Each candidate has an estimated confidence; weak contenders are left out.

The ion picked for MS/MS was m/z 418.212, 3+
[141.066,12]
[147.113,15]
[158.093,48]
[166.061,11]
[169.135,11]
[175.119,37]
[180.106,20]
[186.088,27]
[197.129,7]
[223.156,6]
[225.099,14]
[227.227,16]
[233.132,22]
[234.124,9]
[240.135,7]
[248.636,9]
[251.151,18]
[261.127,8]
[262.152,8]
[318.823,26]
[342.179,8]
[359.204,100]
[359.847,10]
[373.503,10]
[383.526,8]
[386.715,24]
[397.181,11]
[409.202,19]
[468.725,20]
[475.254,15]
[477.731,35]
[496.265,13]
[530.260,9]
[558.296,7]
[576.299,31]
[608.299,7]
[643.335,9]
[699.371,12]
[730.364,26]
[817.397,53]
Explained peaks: 175.119 (y1), 262.152 (y2), 359.204 (y3), 180.106 (y3(2+)), 496.265 (y4), 248.636 (y4(2+)), 643.335 (y5), 730.364 (y6), 817.397 (y7), 409.202 (y7(2+)), 477.731 (y8(2+)), 318.823 (y8(3+)), 186.088 (b2), 342.179 (y3-NH3), 468.725 (y8-H2O(2+)), 158.093 (a2), 223.156 (int LH-CO), 225.099 (int HS), 251.151 (int LH)
Proposed peptides:
#1 NALHSSFHPSR (99%)
PTMs: none; Calculated mass: 1251.6109 Da; Explained intensity: 65%; Bonds covered: 9 of 10; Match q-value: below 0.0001; Species: Danio rerio; Measured neutral mass: 1251.614 Da; Order not shown by the fragments: N1-A2

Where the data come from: The sample is from Danio rerio. The study asks how the germline-specific cap-binding protein eIF4E1b stores and represses maternal mRNAs in zebrafish. Interaction partners were identified by anti-GFP immunoprecipitation with mass spectrometry from oocytes and embryos expressing GFP-tagged eIF4E1b or eIF4E1c, with wild-type lysates as bead controls. TMT proteomics of embryo stages and proteomics of mutant gonads were also performed. Proteins were cut into peptides with trypsin. Fragmentation by HCD.